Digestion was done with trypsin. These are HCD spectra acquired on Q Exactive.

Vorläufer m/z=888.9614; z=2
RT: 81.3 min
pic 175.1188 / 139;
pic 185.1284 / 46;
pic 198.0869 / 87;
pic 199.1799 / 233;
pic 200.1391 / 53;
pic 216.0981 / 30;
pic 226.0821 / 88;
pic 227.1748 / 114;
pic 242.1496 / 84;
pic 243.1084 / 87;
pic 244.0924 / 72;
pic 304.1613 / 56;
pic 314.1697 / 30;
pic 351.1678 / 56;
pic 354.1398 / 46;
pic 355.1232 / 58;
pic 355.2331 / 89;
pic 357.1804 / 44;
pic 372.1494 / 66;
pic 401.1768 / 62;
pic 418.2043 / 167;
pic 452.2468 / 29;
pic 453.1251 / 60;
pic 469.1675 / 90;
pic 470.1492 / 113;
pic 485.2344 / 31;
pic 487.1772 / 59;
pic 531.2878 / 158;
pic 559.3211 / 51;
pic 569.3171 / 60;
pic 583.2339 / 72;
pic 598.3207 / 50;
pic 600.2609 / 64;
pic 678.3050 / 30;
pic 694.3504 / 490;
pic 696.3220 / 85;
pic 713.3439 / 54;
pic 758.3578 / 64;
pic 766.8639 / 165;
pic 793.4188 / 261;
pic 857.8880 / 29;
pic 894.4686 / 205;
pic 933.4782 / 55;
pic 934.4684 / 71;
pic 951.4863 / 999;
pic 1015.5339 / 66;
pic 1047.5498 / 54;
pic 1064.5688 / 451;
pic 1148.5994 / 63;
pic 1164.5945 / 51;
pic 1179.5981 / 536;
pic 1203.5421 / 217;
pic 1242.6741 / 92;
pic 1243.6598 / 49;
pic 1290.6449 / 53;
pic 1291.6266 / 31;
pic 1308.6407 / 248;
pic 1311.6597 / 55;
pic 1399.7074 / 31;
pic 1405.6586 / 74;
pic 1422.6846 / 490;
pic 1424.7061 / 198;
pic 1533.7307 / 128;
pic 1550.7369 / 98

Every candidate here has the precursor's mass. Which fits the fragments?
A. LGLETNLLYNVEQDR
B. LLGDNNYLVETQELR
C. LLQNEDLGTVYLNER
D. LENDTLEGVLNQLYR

C.

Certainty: 0.99
What each peak is:
175.1188,y(1)
199.1799,a(2)
216.0981,int(NE-28)
226.0821,int(NE-18)
227.1748,b(2)
242.1496,int(LQ)
243.1084,int(QN)
244.0924,int(NE)
304.1613,y(2)
354.1398,int(QNE-18)
355.2331,b(3)
372.1494,int(QNE)
401.1768,y(3)-17
418.2043,y(3)
452.2468,b(4)-17
485.2344,int(LQNE)
487.1772,int(QNED)
531.2878,y(4)
598.3207,b(5)
694.3504,y(5)
696.3220,b(6)-17
713.3439,b(6)
766.8639,y(13)-18^2+
793.4188,y(6)
894.4686,y(7)
933.4782,y(8)-18
934.4684,y(8)-17
951.4863,y(8)
1047.5498,y(9)-17
1064.5688,y(9)
1179.5981,y(10)
1308.6407,y(11)
1405.6586,y(12)-17
1422.6846,y(12)
1550.7369,y(13)